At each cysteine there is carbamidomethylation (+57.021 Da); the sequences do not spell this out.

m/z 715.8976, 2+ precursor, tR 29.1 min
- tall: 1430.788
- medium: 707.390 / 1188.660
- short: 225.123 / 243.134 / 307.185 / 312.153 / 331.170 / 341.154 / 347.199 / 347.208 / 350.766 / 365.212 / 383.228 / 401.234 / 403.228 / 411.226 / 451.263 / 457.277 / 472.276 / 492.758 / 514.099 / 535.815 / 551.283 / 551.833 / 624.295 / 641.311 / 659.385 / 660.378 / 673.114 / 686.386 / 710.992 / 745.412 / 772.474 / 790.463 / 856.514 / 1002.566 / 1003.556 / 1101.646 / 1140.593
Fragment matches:
- y3 +EVR, 403.228
- y5 +KQ, 659.385
- y6 +I, 772.474
- y7^2 +E, 451.263
- y8 +T, 1002.566
- y9 +V, 1101.646
- y10 +S, 1188.660
- b2 +EL, 243.134
- b2-18, 225.123
- b3-18, 312.153
- b4-18, 411.226
- b6-18, 641.311
- b10-17, 1140.593
- prec-17^2, 707.390
- prec, 1430.788
- int TEIK, 472.276
Peptide: ELSVTEIKQEVR
Estimated probability: 99%
Calculated monoisotopic mass: 1429.7777 Da; Mass error: +2.1 ppm; Cleavages seen: 7 of 11; Protein: Cation/multidrug efflux pump AcrB (acrB, A0A0H3CCS3); Protein positions: 632-643; Protein's organism: Caulobacter vibrioides; Neutral mass: 1429.781 Da; Order not fixed by the main ion series: E1-L2, K8-Q9, E10-R12

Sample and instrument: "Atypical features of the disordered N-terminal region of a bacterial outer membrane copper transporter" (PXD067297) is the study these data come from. The sample comes from Caulobacter vibrioides NA1000. The sample: strain: NA1000; medium: PYE. The proteins had been digested by trypsin. Which instrument? timsTOF Pro.